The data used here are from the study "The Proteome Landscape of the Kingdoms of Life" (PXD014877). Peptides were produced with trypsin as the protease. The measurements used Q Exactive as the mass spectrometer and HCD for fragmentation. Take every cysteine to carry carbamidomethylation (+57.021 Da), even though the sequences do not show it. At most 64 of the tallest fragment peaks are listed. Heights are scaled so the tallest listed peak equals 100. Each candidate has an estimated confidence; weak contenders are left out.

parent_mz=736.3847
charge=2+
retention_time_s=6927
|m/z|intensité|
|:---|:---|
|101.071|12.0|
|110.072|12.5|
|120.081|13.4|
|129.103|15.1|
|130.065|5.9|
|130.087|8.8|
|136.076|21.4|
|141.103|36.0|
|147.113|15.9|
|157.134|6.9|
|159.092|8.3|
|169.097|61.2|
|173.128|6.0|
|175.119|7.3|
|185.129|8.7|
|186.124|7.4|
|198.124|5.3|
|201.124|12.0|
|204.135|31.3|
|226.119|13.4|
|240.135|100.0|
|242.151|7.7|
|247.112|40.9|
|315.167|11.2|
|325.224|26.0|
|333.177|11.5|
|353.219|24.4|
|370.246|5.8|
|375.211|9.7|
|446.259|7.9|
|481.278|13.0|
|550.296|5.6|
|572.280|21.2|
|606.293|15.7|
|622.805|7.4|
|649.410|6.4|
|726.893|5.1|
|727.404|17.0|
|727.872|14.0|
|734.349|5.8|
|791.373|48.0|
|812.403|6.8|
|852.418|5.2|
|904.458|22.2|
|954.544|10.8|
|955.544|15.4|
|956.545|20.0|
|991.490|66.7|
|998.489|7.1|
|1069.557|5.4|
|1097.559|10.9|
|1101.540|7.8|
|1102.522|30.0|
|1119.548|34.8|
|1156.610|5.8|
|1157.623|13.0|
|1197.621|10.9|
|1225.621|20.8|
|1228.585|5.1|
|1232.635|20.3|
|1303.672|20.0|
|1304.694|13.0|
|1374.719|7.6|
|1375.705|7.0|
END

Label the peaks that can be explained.
147.113 y1 | 204.135 y2 | 333.177 y3 | 446.259 y4 | 606.293 y5 | 734.349 y6 | 791.373 y7 | 904.458 y8 | 991.490 y9 | 1119.548 y10 | 1232.635 y11 | 1303.672 y12 | 1374.719 y13 | 169.097 b2 | 240.135 b3 | 353.219 b4 | 481.278 b5 | 129.103 y1-H2O | 130.087 y1-NH3 | 186.124 y2-H2O | 315.167 y3-H2O | 1101.540 y10-H2O | 1102.522 y10-NH3 | 550.296 b6-H2O | 141.103 a2 | 325.224 a4 | 727.872 p-NH3 2+ | 157.134 int. AL-CO | 173.128 int. SL-CO | 185.129 int. AL | 201.124 int. SL | 242.151 int. LQ | 101.071 imm(Q)

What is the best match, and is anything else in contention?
{"PAALQSLGQCLEGK": "99%"}